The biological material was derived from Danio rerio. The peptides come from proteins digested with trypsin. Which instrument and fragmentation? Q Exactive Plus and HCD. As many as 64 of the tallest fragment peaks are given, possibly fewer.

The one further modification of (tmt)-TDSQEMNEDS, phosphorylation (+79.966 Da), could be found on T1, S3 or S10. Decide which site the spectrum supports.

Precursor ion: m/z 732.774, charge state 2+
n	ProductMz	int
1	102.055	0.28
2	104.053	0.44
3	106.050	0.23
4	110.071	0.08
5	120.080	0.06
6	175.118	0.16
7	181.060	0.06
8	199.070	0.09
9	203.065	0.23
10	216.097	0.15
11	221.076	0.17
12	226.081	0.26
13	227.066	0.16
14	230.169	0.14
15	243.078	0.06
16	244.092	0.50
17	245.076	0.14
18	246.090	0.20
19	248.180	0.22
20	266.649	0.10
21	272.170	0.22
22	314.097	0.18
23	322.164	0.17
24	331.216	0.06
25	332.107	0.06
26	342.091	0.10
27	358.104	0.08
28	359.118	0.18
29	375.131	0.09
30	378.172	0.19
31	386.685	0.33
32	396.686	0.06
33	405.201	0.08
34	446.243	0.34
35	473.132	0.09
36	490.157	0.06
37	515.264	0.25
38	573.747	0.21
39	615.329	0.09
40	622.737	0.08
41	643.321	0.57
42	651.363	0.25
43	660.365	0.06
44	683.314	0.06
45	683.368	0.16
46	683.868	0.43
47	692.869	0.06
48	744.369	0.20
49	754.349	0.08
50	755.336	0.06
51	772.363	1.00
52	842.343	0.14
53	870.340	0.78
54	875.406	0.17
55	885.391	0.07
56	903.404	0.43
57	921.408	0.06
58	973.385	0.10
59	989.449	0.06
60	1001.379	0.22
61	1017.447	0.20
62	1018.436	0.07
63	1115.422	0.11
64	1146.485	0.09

The observation of b1 at 331.216 and b2 at 446.243 is consistent with S3 and inconsistent with T1. y1 at 106.050, b5 at 870.340 and b6 at 1001.379 can be matched with the modification on S3, but not with it on S10. The modification is located at S3, i.e. (tmt)-TDS(ph)QEMNEDS.

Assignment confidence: secure
Assigned peaks:
102.055,E immonium
104.053,M immonium
106.050,y1
203.065,y2-H2O
216.097,internal-NE-CO
221.076,y2
226.081,internal-NE-H2O
227.066,internal-ED-H2O
230.169,tag ion
244.092,internal-NE
245.076,internal-ED
246.090,internal-MN
331.216,b1
332.107,y3-H2O
359.118,internal-NED
375.131,internal-EMN
446.243,b2
490.157,internal-MNED
515.264,b3-H3PO4
643.321,b4-H3PO4
772.363,b5-H3PO4
842.343,a5
870.340,b5
903.404,b6-H3PO4
973.385,a6
1001.379,b6
1017.447,b7-H3PO4
1115.422,b7
1146.485,b8-H3PO4